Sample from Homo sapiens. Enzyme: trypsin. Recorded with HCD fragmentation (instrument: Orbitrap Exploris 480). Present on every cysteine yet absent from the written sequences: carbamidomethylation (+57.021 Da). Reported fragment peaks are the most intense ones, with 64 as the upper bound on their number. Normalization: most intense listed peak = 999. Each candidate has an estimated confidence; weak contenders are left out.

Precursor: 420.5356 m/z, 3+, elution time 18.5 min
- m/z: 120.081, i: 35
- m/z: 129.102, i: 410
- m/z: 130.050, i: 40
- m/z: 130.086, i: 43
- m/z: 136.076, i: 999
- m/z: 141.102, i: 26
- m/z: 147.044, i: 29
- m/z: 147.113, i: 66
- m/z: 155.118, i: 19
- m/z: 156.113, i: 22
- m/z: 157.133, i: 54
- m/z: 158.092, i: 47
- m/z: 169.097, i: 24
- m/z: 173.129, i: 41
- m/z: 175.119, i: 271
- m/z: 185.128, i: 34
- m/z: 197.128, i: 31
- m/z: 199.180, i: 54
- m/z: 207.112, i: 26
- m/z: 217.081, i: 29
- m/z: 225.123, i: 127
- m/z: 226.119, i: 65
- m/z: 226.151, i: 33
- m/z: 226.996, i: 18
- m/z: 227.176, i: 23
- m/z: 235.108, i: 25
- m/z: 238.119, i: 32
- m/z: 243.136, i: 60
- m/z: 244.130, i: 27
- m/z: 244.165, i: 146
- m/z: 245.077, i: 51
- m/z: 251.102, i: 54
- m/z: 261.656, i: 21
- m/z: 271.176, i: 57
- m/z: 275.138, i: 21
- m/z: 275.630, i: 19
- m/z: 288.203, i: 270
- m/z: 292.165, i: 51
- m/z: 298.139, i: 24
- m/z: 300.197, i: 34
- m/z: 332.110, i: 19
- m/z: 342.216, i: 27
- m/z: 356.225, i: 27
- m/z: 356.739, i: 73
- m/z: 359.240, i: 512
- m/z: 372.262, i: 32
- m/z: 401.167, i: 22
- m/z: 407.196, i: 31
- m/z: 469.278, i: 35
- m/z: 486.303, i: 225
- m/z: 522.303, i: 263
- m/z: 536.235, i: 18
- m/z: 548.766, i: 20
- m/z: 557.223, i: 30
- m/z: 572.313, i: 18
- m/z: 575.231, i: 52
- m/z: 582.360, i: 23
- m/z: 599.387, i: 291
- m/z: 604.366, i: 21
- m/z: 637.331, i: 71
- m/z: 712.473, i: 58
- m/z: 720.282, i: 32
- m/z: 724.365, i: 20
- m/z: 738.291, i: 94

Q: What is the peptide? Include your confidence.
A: {"YKDESDYALR": "99%"}

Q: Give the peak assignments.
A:
175.119: y1
288.203: y2
359.240: y3
522.303: y4
261.656: y4^2
637.331: y5
724.365: y6
548.766: y9^2
292.165: b2
407.196: b3
536.235: b4
738.291: b6
158.092: y1-NH3
271.176: y2-NH3
342.216: y3-NH3
275.138: b2-NH3
720.282: b6-H2O
157.133: internal AL-CO
185.128: internal AL
207.112: internal YA-CO
217.081: internal ES
235.108: internal YA
244.130: internal KD
245.077: internal DE
332.110: internal DES
136.076: imm. Y

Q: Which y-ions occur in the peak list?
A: y1, y2, y3, y4, y5, y6 and y9.

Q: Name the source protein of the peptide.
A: Protein SPT2 homolog (SPTY2D1, Q68D10), residues 630 to 639.

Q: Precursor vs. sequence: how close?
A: Error in ppm: +1.6 (calculated m/z 420.5349).

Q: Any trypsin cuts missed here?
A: After K2; 1 in total.